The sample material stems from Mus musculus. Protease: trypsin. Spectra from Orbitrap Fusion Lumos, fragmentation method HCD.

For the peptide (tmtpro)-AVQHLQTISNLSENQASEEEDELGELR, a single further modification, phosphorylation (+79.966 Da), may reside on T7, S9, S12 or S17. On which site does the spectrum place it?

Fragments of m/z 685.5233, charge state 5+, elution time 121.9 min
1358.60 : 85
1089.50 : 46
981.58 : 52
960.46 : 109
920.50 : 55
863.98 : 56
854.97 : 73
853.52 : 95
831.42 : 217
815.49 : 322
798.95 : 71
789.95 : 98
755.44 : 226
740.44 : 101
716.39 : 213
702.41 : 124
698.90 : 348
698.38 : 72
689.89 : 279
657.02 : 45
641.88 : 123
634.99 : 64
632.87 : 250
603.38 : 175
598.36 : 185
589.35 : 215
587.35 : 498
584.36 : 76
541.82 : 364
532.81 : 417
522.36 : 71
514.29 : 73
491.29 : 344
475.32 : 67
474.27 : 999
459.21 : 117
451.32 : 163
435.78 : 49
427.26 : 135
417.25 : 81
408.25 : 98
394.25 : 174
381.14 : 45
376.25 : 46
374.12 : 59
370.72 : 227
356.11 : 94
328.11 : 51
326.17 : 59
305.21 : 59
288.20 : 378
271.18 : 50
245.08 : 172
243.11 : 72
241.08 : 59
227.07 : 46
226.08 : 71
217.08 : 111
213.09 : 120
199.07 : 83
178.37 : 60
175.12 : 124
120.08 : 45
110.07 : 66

Site: S17. Peptide: (tmtpro)-AVQHLQTISNLSENQAS(ph)EEEDELGELR. Ion(s) b12++ at 798.95 and b14++ at 920.50: match for S17, no match for S12. On the basis of b9++ at 641.88, b10++ at 698.90 and b11++ at 755.44, the site that fits is S17, not S9. S17, not T7, is consistent with b7++ at 541.82, b10++ at 698.90 and b11++ at 755.44.

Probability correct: 90%
Peak identities: 175.12: y1 | 288.20: y2 | 417.25: y3 | 474.27: y4 | 587.35: y5 | 716.39: y6 | 831.42: y7 | 960.46: y8 | 1089.50: y9 | 376.25: b1 | 475.32: b2 | 603.38: b3 | 740.44: b4 | 370.72: b4++ | 853.52: b5 | 427.26: b5++ | 981.58: b6 | 491.29: b6++ | 541.82: b7++ | 598.36: b8++ | 641.88: b9++ | 698.90: b10++ | 755.44: b11++ | 798.95: b12++ | 920.50: b14++ | 271.18: y2-NH3 | 698.38: y6-H2O | 1358.60: y12-H3PO4 | 532.81: b7-H2O++ | 589.35: b8-H2O++ | 632.87: b9-H2O++ | 689.89: b10-H2O++ | 789.95: b12-H2O++ | 854.97: b13-NH3++ | 199.07: internal SE-H2O | 217.08: internal SE | 227.07: internal ED-H2O | 243.11: internal NQ | 245.08: internal ED | 356.11: internal EED-H2O | 374.12: internal EED | 110.07: imm H | 305.21: cleaved tag